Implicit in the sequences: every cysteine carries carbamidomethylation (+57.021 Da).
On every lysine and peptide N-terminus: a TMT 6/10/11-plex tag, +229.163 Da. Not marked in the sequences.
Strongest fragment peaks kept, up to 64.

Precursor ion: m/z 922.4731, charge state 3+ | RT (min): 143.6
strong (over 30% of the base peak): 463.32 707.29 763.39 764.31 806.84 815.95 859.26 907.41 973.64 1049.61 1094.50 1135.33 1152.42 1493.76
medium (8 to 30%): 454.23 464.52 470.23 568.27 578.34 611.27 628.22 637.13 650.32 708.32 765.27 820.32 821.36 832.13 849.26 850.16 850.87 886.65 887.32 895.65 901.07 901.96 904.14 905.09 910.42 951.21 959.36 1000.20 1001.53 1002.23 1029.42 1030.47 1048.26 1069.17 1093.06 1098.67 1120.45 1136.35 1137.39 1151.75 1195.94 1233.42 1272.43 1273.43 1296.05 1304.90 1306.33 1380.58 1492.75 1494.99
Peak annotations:
m/z 463.32: y2
m/z 578.34: y3
m/z 707.29: y4
m/z 820.32: y5
m/z 1135.33: y8
m/z 568.27: y8^2+
m/z 1272.43: y9
m/z 637.13: y9^2+
m/z 1002.23: y15^2+
m/z 650.32: b3
m/z 763.39: b4
m/z 1233.42: b8
m/z 1380.58: b9
m/z 1493.76: b10
m/z 815.95: b11^2+
m/z 859.26: b12^2+
m/z 973.64: b14^2+
m/z 1094.50: b16^2+
m/z 1152.42: b17^2+
m/z 470.23: b2-NH3
m/z 806.84: b11-H2O^2+
m/z 1030.47: y7-H2O or b15^2+
m/z 708.32: y4 M+1
m/z 821.36: y5 M+1
Proposed sequence: EQYIPN[+0.9840]EEFLHSDLLEDSK [highly likely, 85%]
Explained intensity: 46%; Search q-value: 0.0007; From protein: Arylamine N-acetyltransferase 1 (NAT1, P18440); Taxon: Homo sapiens; Residues whose order the peaks leave open: E1-Y3, P5-E8, D13-L14, S18-K19

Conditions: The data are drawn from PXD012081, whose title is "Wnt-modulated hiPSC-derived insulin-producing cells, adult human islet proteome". Source species: Homo sapiens. Sample details: run type: fraction series; material: hiPSC-derived pancreatic endocrine cells and adult pancreatic islets (mixed in TMT pool); extract: basic pH reversed-phase peptide fraction. Cleaved with trypsin. Tandem mass spectra were obtained on Orbitrap Fusion by means of CID fragmentation. Fragment tolerance: 0.5 m/z.